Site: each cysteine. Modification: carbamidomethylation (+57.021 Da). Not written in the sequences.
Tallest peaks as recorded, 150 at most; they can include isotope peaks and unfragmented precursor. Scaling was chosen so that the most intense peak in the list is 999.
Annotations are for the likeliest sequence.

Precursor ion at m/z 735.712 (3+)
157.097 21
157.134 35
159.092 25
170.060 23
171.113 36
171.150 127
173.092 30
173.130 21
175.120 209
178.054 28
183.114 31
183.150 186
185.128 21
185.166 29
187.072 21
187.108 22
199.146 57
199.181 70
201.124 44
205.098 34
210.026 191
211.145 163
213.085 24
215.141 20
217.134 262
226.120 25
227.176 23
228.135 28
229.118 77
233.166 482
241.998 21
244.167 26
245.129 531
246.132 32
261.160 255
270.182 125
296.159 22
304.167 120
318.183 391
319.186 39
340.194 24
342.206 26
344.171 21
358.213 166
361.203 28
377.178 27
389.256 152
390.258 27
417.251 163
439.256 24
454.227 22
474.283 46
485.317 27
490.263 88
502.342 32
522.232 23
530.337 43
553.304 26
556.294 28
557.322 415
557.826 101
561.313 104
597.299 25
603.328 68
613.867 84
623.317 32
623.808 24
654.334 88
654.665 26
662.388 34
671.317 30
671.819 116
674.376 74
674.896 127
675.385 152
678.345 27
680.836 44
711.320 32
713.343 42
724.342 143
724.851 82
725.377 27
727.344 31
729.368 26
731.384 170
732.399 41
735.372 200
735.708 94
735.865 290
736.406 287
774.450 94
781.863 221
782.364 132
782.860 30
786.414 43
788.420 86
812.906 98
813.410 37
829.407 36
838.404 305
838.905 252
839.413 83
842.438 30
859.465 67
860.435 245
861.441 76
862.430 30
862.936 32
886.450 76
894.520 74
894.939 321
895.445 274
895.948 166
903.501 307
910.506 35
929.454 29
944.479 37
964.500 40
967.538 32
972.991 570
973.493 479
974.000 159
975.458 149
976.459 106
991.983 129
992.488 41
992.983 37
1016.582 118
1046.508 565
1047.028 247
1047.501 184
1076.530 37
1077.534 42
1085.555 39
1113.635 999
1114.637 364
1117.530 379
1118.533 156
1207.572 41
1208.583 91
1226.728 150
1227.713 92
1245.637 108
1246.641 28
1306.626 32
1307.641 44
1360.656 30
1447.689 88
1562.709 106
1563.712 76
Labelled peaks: 175.120 is y1 +R, 361.203 is y2 +W, 474.283 is y3 +I, 603.328 is y4 +E, 731.384 is y6 +GA, 860.435 is y7 +E, 975.458 is y8 +D, 1046.508 is y9 +A, 1117.530 is y10 +A, 1245.637 is y11 +K, 623.317 is y11++, 1360.656 is y12 +D, 680.836 is y12++, 1447.689 is y13 +S, 724.342 is y13++, 1562.709 is y14 +D, 781.863 is y14++, 838.404 is y15++ +L, 894.939 is y16++ +L, 944.479 is y17++ +V, 972.991 is y18++ +G, 261.160 is b2 +IF, 318.183 is b3 +G, 417.251 is b4 +V, 530.337 is b5 +L, 344.171 is y2-NH3, 671.819 is y12-H2O++, 829.407 is y15-H2O++, 729.368 is b14-NH3++, 233.166 is a2, 389.256 is a4, 502.342 is a5, 157.097 is internal GV, 187.072 is internal AD, 199.181 is internal LL-CO, 201.124 is internal LD-CO, 205.098 is internal FG, 227.176 is internal LL, 229.118 is internal LD, 270.182 is internal GVL, 304.167 is internal FGV, 342.206 is internal LLD, 159.092 is Imm-W, 319.186 is b3 13C, 390.258 is a4 13C, 782.364 is y14++ 13C, 782.860 is y14++ 13C2, 838.905 is y15++ 13C, 839.413 is y15++ 13C2, 861.441 is y7 13C, 895.445 is y16++ 13C, 895.948 is y16++ 13C2, 973.493 is y18++ 13C, 974.000 is y18++ 13C2, 976.459 is y8 13C, 1118.533 is y10 13C, 1246.641 is y11 13C, 1563.712 is y14 13C
Sequences that fit:
* IFGVLLDSDKAADEGAEIWR [99%]
Molecular formula: C99H153N25O32
Theoretical neutral mass: 2204.1113 Da
Explained intensity: 49%
Order not fixed by the main ion series: I1-F2, G15-A16

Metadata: The enzyme used for digestion was trypsin. Recorded on Q Exactive.